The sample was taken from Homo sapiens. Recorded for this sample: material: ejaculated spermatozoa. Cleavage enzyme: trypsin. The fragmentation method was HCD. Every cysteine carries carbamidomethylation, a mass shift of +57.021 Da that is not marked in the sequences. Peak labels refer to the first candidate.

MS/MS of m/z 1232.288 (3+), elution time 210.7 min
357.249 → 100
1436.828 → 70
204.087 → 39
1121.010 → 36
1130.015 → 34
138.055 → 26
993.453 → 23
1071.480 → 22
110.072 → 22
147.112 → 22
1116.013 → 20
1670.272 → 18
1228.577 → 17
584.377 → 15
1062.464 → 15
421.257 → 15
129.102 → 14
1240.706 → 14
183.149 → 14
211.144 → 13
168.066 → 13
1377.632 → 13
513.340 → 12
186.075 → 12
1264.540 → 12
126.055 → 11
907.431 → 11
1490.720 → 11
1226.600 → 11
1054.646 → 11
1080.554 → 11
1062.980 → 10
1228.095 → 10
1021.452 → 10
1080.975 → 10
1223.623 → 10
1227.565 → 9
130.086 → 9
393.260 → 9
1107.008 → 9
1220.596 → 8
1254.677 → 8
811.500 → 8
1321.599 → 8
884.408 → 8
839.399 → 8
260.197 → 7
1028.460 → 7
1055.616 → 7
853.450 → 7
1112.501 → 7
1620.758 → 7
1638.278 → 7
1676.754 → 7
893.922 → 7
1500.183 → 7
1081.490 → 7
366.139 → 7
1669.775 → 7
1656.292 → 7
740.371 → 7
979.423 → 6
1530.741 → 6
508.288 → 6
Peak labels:
147.11 y(1)
260.20 y(2)
357.25 y(3)
513.34 y(5)
584.38 y(6)
811.50 y(8)
1240.71 y(12)
1436.83 y(14)
421.26 b(4)
508.29 b(5)
1021.45 b(9)
1264.54 b(11)
1377.63 b(12)
1490.72 b(13)
907.43 b(16) 2+
993.45 b(18) 2+
1130.02 b(21) 2+
1228.10 b(23) 2+
129.10 y(1)-H2O
130.09 y(1)-NH3
1071.48 b(20)-H2O 2+
1121.01 b(21)-H2O 2+
393.26 a(4)
1226.60 precursor-NH3 3+
183.15 internal PL-CO
211.14 internal PL
110.07 immonium H
Peptide candidates:
- LGIHSESCHGWILGEHGDSSVPVWSGVNIAGVPLK, confident, 99%
Modified residues: only the fixed ones
Protein match: L-lactate dehydrogenase A-like 6B (LDHAL6B, Q9BYZ2)
Location: 227-261
Precursor neutral mass: 3693.842 Da
Order not fixed by the main ion series: L1-H4, E6-H9, G10-W11, G14-H16, G17-D18, S19-V21, P22-V23, W24-V27, N28-I29, G31-V32